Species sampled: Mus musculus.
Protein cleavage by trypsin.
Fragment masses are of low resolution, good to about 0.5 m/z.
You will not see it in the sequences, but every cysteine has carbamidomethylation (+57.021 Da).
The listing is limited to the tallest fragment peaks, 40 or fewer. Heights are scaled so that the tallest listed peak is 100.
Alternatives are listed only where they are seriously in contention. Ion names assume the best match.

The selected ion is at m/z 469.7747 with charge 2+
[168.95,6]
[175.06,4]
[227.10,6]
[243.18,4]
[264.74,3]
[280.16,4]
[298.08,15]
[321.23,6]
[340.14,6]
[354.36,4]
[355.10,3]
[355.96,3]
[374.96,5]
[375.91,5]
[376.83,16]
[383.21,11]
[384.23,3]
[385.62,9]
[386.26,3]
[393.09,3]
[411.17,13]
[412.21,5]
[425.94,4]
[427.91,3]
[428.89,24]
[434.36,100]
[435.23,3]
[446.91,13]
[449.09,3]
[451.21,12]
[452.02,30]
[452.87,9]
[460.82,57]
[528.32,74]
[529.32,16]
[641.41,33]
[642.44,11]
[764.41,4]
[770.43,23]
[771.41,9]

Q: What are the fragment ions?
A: {"175.06": "y1 +R", "528.32": "y4 +PQK", "264.74": "y4^2", "641.41": "y5 +L", "321.23": "y5^2", "770.43": "y6 +E", "385.62": "y6^2", "434.36": "y7^2 +P", "168.95": "b2 +AP", "298.08": "b3 +E", "411.17": "b4 +L", "764.41": "b7 +PQK", "376.83": "y6-18^2", "280.16": "b3-18", "393.09": "b4-18", "383.21": "a4 or b7^2", "460.82": "precursor-18^2", "529.32": "y4 iso1", "642.44": "y5 iso1", "771.41": "y6 iso1"}

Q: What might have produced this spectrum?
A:
1) APELPQKR [confident, 99%]

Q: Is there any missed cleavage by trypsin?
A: Missed cleavage count: 1; located after K7.

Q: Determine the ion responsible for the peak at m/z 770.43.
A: Peak m/z 770.43 -> y6: the last 6 residues (ELPQKR), charge 1+.

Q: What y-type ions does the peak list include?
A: y1, y4, y5, y6 and y7.

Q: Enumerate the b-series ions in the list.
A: b2, b3, b4 and b7.